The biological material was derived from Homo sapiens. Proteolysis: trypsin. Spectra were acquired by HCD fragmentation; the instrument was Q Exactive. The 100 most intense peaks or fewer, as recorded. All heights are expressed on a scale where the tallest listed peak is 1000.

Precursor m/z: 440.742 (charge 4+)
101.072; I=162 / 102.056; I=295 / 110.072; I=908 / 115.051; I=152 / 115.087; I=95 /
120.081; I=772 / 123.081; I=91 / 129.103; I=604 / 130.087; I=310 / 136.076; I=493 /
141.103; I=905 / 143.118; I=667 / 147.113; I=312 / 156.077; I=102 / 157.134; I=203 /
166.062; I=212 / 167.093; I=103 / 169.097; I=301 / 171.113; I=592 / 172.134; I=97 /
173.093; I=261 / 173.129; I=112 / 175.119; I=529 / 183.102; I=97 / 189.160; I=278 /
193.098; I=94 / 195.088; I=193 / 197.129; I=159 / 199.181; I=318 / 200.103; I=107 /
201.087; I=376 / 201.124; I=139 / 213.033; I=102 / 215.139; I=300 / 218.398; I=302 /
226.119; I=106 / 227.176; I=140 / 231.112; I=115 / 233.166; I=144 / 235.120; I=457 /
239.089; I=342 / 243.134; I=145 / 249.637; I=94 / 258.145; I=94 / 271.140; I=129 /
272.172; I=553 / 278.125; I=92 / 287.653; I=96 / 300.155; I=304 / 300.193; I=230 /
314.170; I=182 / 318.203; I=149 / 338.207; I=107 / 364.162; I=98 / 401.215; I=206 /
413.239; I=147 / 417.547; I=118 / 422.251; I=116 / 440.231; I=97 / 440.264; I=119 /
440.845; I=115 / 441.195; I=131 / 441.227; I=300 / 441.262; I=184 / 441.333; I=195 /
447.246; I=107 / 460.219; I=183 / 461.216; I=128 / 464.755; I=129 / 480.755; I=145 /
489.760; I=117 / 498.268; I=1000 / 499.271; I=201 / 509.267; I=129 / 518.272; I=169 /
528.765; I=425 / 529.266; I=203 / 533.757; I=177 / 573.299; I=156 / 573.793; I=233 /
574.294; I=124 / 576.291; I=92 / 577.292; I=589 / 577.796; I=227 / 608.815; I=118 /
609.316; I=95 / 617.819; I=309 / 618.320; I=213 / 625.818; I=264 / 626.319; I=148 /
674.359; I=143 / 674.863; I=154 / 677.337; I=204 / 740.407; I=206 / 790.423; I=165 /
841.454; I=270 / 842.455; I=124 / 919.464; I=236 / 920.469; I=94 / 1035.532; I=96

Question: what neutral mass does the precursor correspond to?
1758.939 Da, obtained as 4 × (m/z − 1.00728).

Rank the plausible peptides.
VAELLAQGHTK(gg)PPER (prob. 99%)

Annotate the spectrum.
y1 at 175.119 | y3 at 401.215 | y4 at 498.268 | y4++ at 249.637 | y5 at 740.407 | y6 at 841.454 | y7++ at 489.760 | y8 at 1035.532 | y8++ at 518.272 | y10++ at 617.819 | y11++ at 674.359 | b2 at 171.113 | b3 at 300.155 | b4 at 413.239 | y7-H2O++ at 480.755 | y8-H2O++ at 509.267 | y9-H2O++ at 573.299 | y9-NH3++ at 573.793 | y10-H2O++ at 608.815 | a2 at 143.118 | internal-AEL at 314.170 | Imm-Q at 101.072 | Imm-E at 102.056 | Imm-H at 110.072 | y4 isotope at 499.271 | y9-NH3++ isotope at 574.294 | y10-H2O++ isotope at 609.316 | y10++ isotope at 618.320 | y11++ isotope at 674.863 | y6 isotope at 842.455

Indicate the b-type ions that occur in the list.
b2, b3 and b4.